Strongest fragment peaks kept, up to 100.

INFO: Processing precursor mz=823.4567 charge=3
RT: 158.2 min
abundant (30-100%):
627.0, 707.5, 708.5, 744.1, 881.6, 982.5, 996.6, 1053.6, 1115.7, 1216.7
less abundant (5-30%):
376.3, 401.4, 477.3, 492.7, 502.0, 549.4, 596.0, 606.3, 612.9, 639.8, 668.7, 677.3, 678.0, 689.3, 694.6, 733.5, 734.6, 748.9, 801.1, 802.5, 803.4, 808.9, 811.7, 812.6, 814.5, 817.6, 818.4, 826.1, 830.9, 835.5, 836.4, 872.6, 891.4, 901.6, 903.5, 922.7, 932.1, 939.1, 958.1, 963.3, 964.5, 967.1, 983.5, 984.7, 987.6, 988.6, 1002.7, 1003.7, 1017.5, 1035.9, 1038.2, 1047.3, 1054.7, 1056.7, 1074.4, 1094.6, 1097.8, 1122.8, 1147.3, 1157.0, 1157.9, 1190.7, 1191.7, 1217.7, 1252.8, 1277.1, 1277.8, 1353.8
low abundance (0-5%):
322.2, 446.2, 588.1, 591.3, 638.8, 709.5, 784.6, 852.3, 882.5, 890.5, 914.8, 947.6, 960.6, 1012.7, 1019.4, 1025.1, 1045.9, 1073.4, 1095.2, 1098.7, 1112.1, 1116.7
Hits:
  (tmt)-QSPFLVTLHYAFQTETK(tmt) | near certain
Modifications: a TMT 6/10/11-plex tag on the N-terminus and a TMT 6/10/11-plex tag on K17 | Formula: C110[13C]8H180N24[15N]2O31 | Monoisotopic mass: 2467.3517 Da | Mass error: -1.4 ppm | Share of listed intensity explained: 60% | Bond coverage: 14 of 16 | Protein: Ribosomal protein S6 kinase alpha-5 (RPS6KA5, O75582) | Protein positions: 110-126 | Organism: Homo sapiens | Neutral mass: 2467.348 Da
Interpreted peaks:
- y1+, 376.3
- y2+, 477.3
- b7++, 502.0
- b8-H2O++, 549.4
- y3+, 606.3
- b9++, 627.0
- y9++, 677.3
- b4+, 689.3
- y4+, 707.5
- b10++, 708.5
- b11++, 744.1
- b5+, 802.5
- y5+, 835.5
- y5+ 13C, 836.4
- b13++, 881.6
- y13++, 890.5
- b6+, 901.6
- b14++, 932.1
- y6+, 982.5
- y6+ 13C, 983.5
- b15-H2O++, 987.6
- b15++, 996.6
- b7+, 1002.7
- b7+ 13C, 1003.7
- y15++, 1012.7
- b16-H2O++, 1038.2
- b16++ or y16-H2O++, 1047.3
- y7+, 1053.6
- y7+ 13C, 1054.7
- b8+, 1115.7
- b8+ 13C, 1116.7
- y8+, 1216.7
- y8+ 13C, 1217.7
- b9+, 1252.8
- y9+, 1353.8

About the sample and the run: The sample originates from Homo sapiens. Digested with trypsin. The fragmentation method was CID, and the measurements were made on Orbitrap Fusion. Fragment tolerance: 0.5 m/z.